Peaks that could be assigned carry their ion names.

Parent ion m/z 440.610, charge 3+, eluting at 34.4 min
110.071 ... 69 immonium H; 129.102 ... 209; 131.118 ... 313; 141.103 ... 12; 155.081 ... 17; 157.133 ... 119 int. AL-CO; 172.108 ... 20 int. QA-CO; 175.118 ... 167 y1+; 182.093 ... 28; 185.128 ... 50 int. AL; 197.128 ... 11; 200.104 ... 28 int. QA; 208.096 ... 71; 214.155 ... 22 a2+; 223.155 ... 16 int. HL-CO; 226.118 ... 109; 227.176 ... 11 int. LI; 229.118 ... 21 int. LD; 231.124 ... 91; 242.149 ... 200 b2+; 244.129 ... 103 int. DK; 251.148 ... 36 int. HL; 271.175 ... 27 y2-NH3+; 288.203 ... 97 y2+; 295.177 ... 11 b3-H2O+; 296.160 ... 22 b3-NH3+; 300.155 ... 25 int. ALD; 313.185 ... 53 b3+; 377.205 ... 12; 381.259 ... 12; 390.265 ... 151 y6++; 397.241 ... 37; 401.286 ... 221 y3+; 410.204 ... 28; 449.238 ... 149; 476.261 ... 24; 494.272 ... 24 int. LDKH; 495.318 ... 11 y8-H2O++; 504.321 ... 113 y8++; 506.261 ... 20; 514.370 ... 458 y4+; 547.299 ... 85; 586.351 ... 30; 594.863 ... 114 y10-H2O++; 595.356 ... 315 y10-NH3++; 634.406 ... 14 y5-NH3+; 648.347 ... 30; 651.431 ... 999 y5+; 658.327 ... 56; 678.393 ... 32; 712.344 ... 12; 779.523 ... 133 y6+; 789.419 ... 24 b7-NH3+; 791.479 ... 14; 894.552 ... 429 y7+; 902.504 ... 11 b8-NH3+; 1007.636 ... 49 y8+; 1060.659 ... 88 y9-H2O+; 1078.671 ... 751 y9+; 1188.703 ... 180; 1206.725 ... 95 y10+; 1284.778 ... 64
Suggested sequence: LQALDKHLILR
Confidence: very high, 99%
Modified residues: none | Molecular formula: C60H106N18O15 | Calculated monoisotopic mass: 1318.8085 Da | Backbone bonds with an ion: 10 of 10 | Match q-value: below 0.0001 | Taxon: Sordaria macrospora | Precursor neutral mass: 1318.808 Da | Order taken from the database: none

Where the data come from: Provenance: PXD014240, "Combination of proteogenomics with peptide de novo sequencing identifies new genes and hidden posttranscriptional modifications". The origin of the sample is Sordaria macrospora. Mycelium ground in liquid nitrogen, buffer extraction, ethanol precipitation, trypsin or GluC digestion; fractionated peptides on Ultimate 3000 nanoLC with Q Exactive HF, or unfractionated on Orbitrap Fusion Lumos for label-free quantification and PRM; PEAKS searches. Experimental condition: strain: R19027 (wild type); genotype: wild type; genome: PRJNA391581; material: mycelium; time: 7 days; medium: BMM liquid medium; method: trypsin digestion, pH 8. Peptides were generated by digestion with trypsin.